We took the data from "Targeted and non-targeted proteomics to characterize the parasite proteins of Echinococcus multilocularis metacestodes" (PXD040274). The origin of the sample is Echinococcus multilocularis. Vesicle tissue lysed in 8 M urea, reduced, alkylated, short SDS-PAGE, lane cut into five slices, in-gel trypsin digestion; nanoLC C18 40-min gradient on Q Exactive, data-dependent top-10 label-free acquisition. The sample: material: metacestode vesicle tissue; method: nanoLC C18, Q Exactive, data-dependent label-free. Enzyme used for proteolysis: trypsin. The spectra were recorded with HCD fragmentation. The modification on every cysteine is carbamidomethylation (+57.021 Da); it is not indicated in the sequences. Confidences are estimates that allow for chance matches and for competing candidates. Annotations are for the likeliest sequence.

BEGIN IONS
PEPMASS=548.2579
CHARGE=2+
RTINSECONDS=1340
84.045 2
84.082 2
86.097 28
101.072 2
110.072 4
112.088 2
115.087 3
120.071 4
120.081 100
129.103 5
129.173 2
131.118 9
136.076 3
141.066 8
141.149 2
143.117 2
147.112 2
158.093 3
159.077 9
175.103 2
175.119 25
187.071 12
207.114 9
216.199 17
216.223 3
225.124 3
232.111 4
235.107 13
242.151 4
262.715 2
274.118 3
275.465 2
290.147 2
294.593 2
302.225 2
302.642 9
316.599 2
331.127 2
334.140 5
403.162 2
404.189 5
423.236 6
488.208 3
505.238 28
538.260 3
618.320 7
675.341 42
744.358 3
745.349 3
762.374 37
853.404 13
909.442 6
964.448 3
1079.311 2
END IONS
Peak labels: 86.10 (immonium L/I) | 112.09 (immonium R-NH3) | 120.08 (immonium F) | 158.09 (y1-NH3+) | 159.08 (a2+) | 175.12 (y1+) | 187.07 (b2+) | 207.11 (int(FS-CO)) | 235.11 (int(FS)) | 290.15 (y2+) | 331.13 (int(TND)) | 334.14 (b3+) | 403.16 (b4-H2O+) | 404.19 (y3+) | 488.21 (y4-NH3+) | 505.24 (y4+) | 618.32 (y5+) | 675.34 (y6+) | 744.36 (y7-H2O+) | 745.35 (y7-NH3+) | 762.37 (y7+) | 909.44 (y8+)
ID: ADFSGITNDR (0.99)
PTMs: none | Theoretical neutral mass: 1094.4993 Da | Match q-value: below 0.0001